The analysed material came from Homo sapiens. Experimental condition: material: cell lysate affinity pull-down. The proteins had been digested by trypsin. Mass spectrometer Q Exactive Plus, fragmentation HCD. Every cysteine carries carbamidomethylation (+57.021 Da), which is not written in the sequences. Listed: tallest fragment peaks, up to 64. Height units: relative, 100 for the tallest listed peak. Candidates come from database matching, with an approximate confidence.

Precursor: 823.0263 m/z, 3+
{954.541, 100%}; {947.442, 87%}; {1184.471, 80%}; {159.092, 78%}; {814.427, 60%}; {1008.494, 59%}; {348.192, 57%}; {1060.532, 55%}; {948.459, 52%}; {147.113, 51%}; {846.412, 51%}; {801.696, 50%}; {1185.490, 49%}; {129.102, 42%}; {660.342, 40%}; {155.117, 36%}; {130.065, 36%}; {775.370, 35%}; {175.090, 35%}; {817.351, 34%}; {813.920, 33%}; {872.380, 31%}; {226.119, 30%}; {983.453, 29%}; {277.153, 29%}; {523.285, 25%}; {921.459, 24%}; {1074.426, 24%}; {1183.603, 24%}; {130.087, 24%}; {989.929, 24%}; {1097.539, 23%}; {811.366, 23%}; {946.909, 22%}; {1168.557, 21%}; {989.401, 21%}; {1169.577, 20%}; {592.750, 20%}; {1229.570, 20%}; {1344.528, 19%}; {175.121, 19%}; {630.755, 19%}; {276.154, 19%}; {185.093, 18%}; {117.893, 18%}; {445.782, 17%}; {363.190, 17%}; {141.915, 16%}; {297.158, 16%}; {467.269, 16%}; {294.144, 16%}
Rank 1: AMTWSHNDMWM(+15.99)LTADHGGYVK (moderate) / AMTWSHNDM(+15.99)WMLTADHGGYVK (very low)
The peaks do not settle the modification site.
Taxon: Homo sapiens
Annotated peaks (top candidate): 129.102: y1-H2O | 130.087: y1-NH3 | 147.113: y1 | 159.092: imm W | 175.090: a2 | 523.285: y5 | 630.755: b10 2+ | 660.342: y6 | 775.370: y7 | 811.366: y14-H2O 2+ | 817.351: prec-NH3 3+ | 846.412: y8 | 947.442: y9 | 1060.532: y10 | 1074.426: b9